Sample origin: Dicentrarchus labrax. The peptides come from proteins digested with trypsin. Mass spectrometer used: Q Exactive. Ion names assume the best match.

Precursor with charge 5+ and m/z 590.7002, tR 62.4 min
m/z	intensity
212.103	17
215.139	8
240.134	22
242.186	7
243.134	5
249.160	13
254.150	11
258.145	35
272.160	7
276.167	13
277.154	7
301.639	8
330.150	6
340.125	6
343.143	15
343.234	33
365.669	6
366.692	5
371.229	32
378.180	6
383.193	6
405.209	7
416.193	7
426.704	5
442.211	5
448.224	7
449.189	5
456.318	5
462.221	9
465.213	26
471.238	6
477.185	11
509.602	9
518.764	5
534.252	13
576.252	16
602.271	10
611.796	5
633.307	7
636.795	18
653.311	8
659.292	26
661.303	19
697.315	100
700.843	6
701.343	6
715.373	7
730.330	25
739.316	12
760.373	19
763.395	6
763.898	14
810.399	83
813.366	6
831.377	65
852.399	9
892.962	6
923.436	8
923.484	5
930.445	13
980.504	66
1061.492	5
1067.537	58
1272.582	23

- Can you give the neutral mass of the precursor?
  The expression (m/z − 1.00728) × 5 evaluates to 2948.465 Da.

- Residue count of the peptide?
  Residues: 27.

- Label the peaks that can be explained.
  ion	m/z
y3	378.180
y4	465.213
y5	602.271
y5(2+)	301.639
y6	659.292
y6(2+)	330.150
y7	730.330
y7(2+)	365.669
y8	831.377
y8(2+)	416.193
y9	930.445
y10	1061.492
y12	1272.582
y12(2+)	636.795
y13(2+)	700.843
y17(2+)	892.962
b3	272.160
b6	661.303
b7	760.373
b8	923.436
b8(2+)	462.221
b9(2+)	518.764
b11(2+)	611.796
y8-H2O	813.366
b3-H2O	254.150
b12-H2O(2+)	653.311
a6	633.307
internal SDH	340.125
internal PNM	343.143
internal PNMV	442.211
internal TLLK	456.318
internal KPNM	471.238
internal SDHH	477.185
y13(2+) 13C	701.343

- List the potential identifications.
  ALSDHHVYLEGTLLKPNMVTAGHSC[Carbamidomethyl]AK - 0.99

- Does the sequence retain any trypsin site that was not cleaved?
  There are none.